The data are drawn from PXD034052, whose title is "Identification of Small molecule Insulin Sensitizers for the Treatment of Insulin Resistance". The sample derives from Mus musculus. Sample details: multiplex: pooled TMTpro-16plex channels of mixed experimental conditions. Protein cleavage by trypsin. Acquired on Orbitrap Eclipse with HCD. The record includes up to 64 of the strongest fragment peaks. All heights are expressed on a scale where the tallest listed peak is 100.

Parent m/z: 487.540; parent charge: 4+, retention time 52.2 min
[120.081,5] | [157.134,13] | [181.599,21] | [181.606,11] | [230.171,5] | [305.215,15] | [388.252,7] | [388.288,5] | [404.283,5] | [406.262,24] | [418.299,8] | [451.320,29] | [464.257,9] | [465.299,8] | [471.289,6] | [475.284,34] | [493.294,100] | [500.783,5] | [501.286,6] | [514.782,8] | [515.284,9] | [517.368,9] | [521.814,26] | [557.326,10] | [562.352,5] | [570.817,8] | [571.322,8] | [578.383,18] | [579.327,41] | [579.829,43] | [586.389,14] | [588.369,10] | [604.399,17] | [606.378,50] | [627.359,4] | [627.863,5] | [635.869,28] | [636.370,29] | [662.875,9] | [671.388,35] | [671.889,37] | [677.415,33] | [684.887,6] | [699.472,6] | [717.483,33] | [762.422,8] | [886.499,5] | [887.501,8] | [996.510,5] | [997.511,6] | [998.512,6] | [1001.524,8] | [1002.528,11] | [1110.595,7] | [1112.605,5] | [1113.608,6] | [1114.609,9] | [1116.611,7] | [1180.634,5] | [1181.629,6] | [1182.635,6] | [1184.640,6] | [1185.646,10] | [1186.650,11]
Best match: no peptide assigned